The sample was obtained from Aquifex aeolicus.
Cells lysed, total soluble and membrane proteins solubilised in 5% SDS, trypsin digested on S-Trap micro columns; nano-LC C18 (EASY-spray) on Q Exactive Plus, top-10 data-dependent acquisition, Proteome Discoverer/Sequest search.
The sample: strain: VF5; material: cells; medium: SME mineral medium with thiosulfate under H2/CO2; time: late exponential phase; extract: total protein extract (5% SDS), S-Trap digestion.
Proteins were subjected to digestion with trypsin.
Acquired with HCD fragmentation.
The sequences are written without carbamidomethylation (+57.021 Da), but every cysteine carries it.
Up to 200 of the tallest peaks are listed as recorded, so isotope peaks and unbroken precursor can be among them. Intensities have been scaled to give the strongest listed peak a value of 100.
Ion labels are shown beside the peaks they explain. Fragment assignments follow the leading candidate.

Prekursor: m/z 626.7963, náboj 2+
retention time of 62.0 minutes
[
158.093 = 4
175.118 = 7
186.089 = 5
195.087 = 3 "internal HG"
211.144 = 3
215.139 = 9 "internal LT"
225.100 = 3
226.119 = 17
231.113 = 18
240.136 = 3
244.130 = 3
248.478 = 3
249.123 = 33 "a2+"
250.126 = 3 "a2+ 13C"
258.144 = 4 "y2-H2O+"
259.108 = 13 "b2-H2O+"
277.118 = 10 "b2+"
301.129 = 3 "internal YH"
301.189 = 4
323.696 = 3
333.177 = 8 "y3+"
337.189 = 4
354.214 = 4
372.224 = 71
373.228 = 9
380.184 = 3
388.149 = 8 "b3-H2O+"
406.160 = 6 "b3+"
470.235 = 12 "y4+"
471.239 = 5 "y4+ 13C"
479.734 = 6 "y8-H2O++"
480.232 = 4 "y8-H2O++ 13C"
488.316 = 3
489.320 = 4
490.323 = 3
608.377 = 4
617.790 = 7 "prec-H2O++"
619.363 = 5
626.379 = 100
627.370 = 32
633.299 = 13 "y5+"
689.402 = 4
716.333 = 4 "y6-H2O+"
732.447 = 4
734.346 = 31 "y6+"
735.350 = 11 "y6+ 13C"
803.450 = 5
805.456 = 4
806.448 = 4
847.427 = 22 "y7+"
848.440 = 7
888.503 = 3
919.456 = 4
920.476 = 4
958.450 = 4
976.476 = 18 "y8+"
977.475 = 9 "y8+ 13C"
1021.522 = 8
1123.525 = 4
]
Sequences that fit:
1. EFELTYHGEK	0.99
Chemical formula: C57H81N13O19; Theoretical neutral mass: 1251.5772 Da; Mass error: +0.7 ppm; From protein: Pyruvate carboxylase c-terminal domain (pycA, O67484); Position in protein: 504-513; Protein's organism: Aquifex aeolicus; Precursor neutral mass: 1251.578 Da; Termini: one end was not made by the enzyme